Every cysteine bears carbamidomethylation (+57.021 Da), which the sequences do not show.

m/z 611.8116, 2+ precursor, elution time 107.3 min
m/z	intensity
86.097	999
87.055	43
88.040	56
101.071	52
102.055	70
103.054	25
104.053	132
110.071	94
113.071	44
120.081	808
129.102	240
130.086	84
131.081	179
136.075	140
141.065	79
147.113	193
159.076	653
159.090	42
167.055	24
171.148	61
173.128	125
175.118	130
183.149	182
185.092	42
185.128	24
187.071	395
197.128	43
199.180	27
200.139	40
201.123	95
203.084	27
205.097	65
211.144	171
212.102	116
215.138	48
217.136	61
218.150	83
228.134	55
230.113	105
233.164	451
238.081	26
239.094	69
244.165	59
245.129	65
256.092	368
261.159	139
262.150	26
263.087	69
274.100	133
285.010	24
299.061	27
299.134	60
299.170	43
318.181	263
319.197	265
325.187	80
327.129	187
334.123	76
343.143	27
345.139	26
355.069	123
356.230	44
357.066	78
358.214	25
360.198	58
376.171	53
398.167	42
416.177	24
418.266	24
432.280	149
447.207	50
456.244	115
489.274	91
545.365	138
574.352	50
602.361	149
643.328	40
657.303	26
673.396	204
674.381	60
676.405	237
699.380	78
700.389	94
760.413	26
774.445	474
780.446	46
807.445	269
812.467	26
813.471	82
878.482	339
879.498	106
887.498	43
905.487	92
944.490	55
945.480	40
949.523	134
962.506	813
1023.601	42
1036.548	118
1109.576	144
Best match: DASAAMMLLTAK 99%
Modified residues: none
Backbone bonds with an ion: 10 of 11
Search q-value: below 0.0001
Measured neutral mass: 1221.609 Da
Assignments:
- imm L/I, 86.097
- a1, 88.040
- imm M, 104.053
- y1-18, 129.102
- y1-17, 130.086
- y1, 147.113
- a2, 159.076
- b2, 187.071
- y2-18, 200.139
- y2-17, 201.123
- internal ASA-18, 212.102
- y2, 218.150
- internal ASA, 230.113
- b3-18, 256.092
- b3, 274.100
- y3, 319.197
- b4-18, 327.129
- internal AMM, 334.123
- b4, 345.139
- internal MLL, 358.214
- internal MML, 376.171
- b5-18, 398.167
- b5, 416.177
- y4, 432.280
- internal AMML, 447.207
- y5, 545.365
- y6, 676.405
- y7, 807.445
- y8, 878.482
- y9, 949.523
- y10, 1036.548
Further peaks fit a co-eluting peptide: LFGMTALNLSR/2 at m/z 611.83, with y1 175.118, b2 261.159, y2 262.150, b3 318.181, y4 489.274, y5 602.361, y6 673.396, y7 774.445, y8 905.487, y9 962.506, y10 1109.576

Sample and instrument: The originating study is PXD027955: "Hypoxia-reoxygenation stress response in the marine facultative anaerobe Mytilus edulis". The sample material stems from Mytilus edulis. Sample conditions: material: digestive gland mitochondria; extract: phosphoprotein enrichment; treatment: hypoxia-reoxygenation (10 min anoxia, 15 min reoxygenation). For digestion, trypsin was used. The instrument used was Q Exactive.